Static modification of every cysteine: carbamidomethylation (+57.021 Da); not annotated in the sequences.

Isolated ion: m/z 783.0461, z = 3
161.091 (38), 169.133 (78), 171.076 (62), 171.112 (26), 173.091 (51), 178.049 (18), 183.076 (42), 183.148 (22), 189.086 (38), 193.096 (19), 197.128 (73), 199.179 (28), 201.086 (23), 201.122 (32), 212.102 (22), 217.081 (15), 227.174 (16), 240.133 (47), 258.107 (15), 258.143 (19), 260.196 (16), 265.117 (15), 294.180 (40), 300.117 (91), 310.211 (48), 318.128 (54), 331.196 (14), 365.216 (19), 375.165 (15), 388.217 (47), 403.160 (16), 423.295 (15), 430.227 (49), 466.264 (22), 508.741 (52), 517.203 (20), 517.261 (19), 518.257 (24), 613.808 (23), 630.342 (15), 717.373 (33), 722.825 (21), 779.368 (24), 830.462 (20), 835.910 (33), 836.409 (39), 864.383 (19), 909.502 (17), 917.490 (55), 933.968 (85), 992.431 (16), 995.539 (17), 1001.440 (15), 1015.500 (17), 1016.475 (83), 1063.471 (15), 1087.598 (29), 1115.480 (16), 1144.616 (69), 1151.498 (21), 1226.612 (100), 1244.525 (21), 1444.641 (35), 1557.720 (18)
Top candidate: TSEYPVILSLENHCSVDQQK
Confidence: 99%
Could also be: none
Formula: C100H159N27O36S
Mass error: +0.1 ppm
Explained intensity: 34%
Bonds covered: 11 of 19
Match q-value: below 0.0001
Precursor neutral mass: 2346.116 Da
Order taken from the database: T1-S2, P5-V6, S9-L10, C14-V16, D17-K20
Peak labels:
161.091 38 a2
169.133 78 none
171.076 62 b2-H2O
171.112 26 none
173.091 51 none
178.049 18 none
183.076 42 none
183.148 22 none
189.086 38 b2
193.096 19 none
197.128 73 none
199.179 28 none
201.086 23 none
201.122 32 none
212.102 22 none
217.081 15 none
227.174 16 none
240.133 47 none
258.107 15 none
258.143 19 y2-NH3
260.196 16 none
265.117 15 none
294.180 40 none
300.117 91 b3-H2O
310.211 48 int. PVI
318.128 54 b3
331.196 14 none
365.216 19 none
375.165 15 none
388.217 47 none
403.160 16 none
423.295 15 int. PVIL
430.227 49 none
466.264 22 none
508.741 52 none
517.203 20 none
517.261 19 none
518.257 24 y4
613.808 23 none
630.342 15 none
717.373 33 none
722.825 21 y12++
779.368 24 y13++
830.462 20 none
835.910 33 y14++
836.409 39 y14++ isotope
864.383 19 y7
909.502 17 none
917.490 55 none
933.968 85 y16++
992.431 16 none
995.539 17 none
1001.440 15 y8
1015.500 17 y17++
1016.475 83 none
1063.471 15 none
1087.598 29 none
1115.480 16 y9
1144.616 69 none
1151.498 21 none
1226.612 100 none
1244.525 21 y10
1444.641 35 y12
1557.720 18 y13

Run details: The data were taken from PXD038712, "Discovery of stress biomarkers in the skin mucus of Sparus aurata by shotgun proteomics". The sample comes from Sparus aurata. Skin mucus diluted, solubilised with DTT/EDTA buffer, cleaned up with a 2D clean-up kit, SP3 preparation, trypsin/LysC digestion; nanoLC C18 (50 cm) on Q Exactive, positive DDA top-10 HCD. Sample details: material: skin mucus; treatment: repeated net-handling. Cleavage enzyme: trypsin. Spectra from Q Exactive.